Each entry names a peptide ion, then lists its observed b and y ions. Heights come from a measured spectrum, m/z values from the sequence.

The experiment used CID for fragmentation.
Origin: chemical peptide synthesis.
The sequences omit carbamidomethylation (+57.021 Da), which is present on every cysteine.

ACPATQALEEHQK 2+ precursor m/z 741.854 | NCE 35
```text
232.075	0.013 <b(2)>
275.171	0.009 <y(2)>
329.128	0.005 <b(3)>
392.203	0.001 <y(6)(2+)>
400.165	0.012 <b(4)>
412.230	0.026 <y(3)>
491.751	0.001 <y(8)(2+)>
501.213	0.013 <b(5)>
541.273	0.047 <y(4)>
542.275	0.027 <y(9)(2+)>
577.794	0.005 <y(10)(2+)>
604.772	0.001 <b(11)(2+)>
626.320	1.000 <y(11)(2+)>
629.271	0.015 <b(6)>
668.801	0.005 <b(12)(2+)>
670.315	0.070 <y(5)>
700.308	0.020 <b(7)>
706.335	0.028 <y(12)(2+)>
783.400	0.054 <y(6)>
813.392	0.019 <b(8)>
854.437	0.071 <y(7)>
942.435	0.021 <b(9)>
982.495	0.047 <y(8)>
1071.478	0.020 <b(10)>
1083.543	0.062 <y(9)>
1154.580	0.012 <y(10)>
1208.536	0.034 <b(11)>
1251.633	0.199 <y(11)>
1336.595	0.017 <b(12)>
```

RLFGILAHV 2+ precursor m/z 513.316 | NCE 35
```text
220.137	0.001 <y(4)(2+)>
255.145	0.189 <y(2)>
270.192	0.003 <b(2)>
294.187	0.004 <b(5)(2+)>
305.190	0.001 <y(6)(2+)>
326.182	0.060 <y(3)>
350.729	0.015 <b(6)(2+)>
386.247	0.028 <b(7)(2+)>
417.261	0.008 <b(3)>
435.266	0.001 <y(8)(2+)>
439.266	0.049 <y(4)>
454.777	1.000 <b(8)(2+)>
474.282	0.008 <b(4)>
552.350	0.003 <y(5)>
587.366	0.093 <b(5)>
609.372	0.005 <y(6)>
700.450	0.163 <b(6)>
756.440	0.010 <y(7)>
771.488	0.847 <b(7)>
869.524	0.013 <y(8)>
908.547	0.014 <b(8)>
```

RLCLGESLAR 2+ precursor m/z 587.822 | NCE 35
```text
175.119	0.170 <y(1)>
246.156	0.052 <y(2)>
270.192	0.040 <b(2)>
288.161	0.010 <y(5)(2+)>
316.672	0.003 <y(6)(2+)>
359.240	0.038 <y(3)>
365.189	0.011 <b(6)(2+)>
373.214	0.003 <y(7)(2+)>
408.705	0.060 <b(7)(2+)>
430.223	0.094 <b(3)>
446.272	1.000 <y(4)>
465.247	0.016 <b(8)(2+)>
500.766	0.015 <b(9)(2+)>
543.307	0.153 <b(4)>
575.315	0.050 <y(5)>
600.329	0.080 <b(5)>
632.336	0.163 <y(6)>
729.371	0.990 <b(6)>
745.420	0.207 <y(7)>
816.403	0.323 <b(7)>
905.451	0.306 <y(8)>
929.487	0.412 <b(8)>
1000.524	0.911 <b(9)>
1018.535	0.466 <y(9)>
```